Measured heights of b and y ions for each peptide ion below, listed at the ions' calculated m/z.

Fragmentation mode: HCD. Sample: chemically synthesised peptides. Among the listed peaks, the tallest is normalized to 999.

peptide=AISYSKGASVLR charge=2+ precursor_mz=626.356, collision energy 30
175.119 210 y1
185.128 280 b2
272.160 220 b3
288.203 30 y2
365.732 70 y7 2+
409.248 160 y8 2+
435.224 20 b4
474.303 70 y4
490.780 250 y9 2+
522.256 40 b5
534.296 999 y10 2+
545.341 50 y5
590.838 180 y11 2+
602.362 739 y6
707.372 40 b7
778.409 20 b8
817.489 480 y8
980.552 180 y9
1067.584 569 y10

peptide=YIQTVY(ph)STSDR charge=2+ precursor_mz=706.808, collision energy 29
175.119 100 y1
277.155 220 b2
290.146 30 y2
377.178 60 y3
405.213 180 b3
454.181 140 y7 2+
478.226 80 y4
504.705 30 y8 2+
506.261 70 b4
565.258 220 y5
568.735 110 y9 2+
625.277 20 y10 2+
808.287 779 y6
907.356 380 y7
1008.403 999 y8
1136.462 120 y9
1249.546 20 y10

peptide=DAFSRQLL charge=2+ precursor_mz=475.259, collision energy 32
132.102 380 y1
187.071 340 b2
245.186 60 y2
334.140 50 b3
382.227 60 y6 2+
529.346 120 y4
577.273 180 b5
616.378 999 y5
705.331 370 b6
763.446 969 y6
818.416 160 b7

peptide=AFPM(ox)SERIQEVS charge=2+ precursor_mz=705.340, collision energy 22
205.118 20 y2
219.113 30 b2
334.161 10 y3
596.287 999 y10 2+
603.285 190 b10 2+
652.819 170 b11 2+
669.822 20 y11 2+
947.479 20 y8
948.461 20 b8
1076.519 30 b9
1191.567 60 y10
1205.562 30 b10

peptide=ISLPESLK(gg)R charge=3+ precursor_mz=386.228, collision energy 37
175.119 420 y1
201.123 220 b2
417.257 260 y2
422.238 180 y6 2+
530.341 190 y3
617.373 999 y4
746.416 859 y5
843.468 549 y6